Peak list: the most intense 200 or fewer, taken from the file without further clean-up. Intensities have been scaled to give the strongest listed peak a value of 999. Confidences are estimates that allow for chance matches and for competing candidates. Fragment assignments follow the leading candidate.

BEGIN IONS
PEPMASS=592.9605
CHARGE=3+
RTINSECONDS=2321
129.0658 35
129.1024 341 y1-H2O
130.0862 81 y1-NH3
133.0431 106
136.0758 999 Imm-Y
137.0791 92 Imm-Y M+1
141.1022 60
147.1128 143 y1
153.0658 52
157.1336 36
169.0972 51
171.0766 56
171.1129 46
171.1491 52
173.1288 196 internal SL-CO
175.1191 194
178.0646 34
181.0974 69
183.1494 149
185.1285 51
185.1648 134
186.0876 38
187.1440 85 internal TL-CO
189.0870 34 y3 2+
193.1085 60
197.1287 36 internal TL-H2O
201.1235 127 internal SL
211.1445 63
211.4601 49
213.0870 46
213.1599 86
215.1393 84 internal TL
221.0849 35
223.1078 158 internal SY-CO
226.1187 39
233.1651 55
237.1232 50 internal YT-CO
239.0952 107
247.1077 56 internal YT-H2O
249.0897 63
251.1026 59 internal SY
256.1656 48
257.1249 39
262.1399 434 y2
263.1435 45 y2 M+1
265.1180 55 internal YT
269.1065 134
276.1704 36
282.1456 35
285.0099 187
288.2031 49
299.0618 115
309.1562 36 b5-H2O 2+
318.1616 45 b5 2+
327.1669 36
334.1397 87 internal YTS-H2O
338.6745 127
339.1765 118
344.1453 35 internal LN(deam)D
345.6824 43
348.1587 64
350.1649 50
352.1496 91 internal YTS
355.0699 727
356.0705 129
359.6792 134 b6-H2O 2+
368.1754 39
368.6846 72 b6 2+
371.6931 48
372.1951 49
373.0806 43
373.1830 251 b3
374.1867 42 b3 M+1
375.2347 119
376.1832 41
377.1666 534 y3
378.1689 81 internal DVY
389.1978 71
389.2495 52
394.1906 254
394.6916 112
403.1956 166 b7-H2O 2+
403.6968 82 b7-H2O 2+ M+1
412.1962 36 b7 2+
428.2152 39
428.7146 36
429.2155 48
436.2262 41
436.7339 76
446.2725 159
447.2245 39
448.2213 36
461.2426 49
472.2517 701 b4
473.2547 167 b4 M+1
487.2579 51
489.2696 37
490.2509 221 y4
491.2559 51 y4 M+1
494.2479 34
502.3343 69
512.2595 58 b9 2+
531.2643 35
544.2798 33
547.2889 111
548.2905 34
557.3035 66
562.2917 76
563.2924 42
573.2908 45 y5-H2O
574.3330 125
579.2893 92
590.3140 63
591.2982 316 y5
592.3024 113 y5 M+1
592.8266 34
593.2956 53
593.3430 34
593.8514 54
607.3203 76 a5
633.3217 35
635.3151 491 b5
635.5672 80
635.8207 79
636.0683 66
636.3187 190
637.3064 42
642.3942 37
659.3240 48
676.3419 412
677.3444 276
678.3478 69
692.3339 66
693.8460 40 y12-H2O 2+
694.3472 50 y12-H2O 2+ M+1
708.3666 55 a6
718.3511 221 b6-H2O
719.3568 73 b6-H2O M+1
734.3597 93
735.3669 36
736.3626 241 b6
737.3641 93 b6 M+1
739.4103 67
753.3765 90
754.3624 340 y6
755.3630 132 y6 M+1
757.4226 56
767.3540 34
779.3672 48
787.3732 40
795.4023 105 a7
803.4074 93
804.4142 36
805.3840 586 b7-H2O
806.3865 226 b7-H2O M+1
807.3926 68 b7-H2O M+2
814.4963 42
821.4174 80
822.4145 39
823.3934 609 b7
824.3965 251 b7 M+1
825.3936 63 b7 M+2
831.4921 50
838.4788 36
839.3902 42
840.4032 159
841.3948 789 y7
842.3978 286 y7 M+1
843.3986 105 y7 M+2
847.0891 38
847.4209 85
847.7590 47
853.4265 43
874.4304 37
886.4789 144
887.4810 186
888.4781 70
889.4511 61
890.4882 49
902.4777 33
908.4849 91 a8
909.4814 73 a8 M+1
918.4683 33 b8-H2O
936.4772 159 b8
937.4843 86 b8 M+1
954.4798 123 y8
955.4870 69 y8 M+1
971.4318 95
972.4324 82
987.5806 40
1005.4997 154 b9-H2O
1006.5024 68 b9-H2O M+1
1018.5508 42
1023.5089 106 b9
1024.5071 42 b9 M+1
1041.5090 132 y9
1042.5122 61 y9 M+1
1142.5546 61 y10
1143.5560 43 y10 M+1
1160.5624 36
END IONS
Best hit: RTDVYTSLSYTLN(deam)DK (confident)
Mods: deamidation on N13; Mass error: +1.1 ppm; Backbone bonds with an ion: 12 of 14; Protein match: Porin (H16_A3402, Q0K6A1); Position in protein: 342-356; Precursor neutral mass: 1775.860 Da; Stretches of unproven order: R1-D3

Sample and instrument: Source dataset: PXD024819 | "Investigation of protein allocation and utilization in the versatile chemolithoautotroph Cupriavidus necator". organism=Cupriavidus necator H16. Experimental condition: strain: H16 (DSM 428); genome: GCA_000009285.2; material: whole cells; setting: chemostat steady state; medium: minimal medium, ammonium limitation (fructose carbon source); dilution rate: 0.25 per hour. Peptides were produced with trypsin as the protease. Note that the data were acquired on Q Exactive HF with HCD fragmentation.